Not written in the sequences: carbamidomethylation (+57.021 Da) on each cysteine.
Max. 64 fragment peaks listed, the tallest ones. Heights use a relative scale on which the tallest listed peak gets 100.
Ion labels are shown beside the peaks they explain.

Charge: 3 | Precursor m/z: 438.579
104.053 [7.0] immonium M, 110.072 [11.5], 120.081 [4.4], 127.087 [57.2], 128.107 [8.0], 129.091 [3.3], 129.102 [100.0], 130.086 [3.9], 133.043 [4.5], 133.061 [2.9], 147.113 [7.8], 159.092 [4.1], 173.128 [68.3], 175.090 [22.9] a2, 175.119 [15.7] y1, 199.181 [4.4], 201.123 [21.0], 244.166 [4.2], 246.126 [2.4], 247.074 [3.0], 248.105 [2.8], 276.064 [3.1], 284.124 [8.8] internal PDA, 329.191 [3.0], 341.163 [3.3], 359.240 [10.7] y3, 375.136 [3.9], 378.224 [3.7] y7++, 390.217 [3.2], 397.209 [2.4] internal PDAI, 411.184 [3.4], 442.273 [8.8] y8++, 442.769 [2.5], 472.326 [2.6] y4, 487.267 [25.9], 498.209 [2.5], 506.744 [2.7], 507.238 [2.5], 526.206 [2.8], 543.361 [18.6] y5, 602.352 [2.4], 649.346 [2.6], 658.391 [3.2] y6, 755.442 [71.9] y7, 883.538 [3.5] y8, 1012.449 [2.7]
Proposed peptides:
* AMDIKPDAIALR	confident
Mods: none | Formula: C57H100N16O17S | Bonds covered: 7 of 11 | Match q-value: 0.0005 | Protein match: Rieske domain-containing protein (DPMN_006726, A0A9D4RV85) | Residues: 202-213 | Organism: Dreissena polymorpha | Observed mass: 1312.715 Da | Order not fixed by the main ion series: A1-I4, A10-L11

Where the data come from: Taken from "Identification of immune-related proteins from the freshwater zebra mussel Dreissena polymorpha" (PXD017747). The sample originates from Dreissena polymorpha. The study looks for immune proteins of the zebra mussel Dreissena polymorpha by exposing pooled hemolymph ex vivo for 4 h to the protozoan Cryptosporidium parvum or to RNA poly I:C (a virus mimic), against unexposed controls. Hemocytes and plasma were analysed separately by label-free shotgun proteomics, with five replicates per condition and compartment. Proteins were proteolysed with trypsin. The experiment used Q Exactive HF as its mass spectrometer.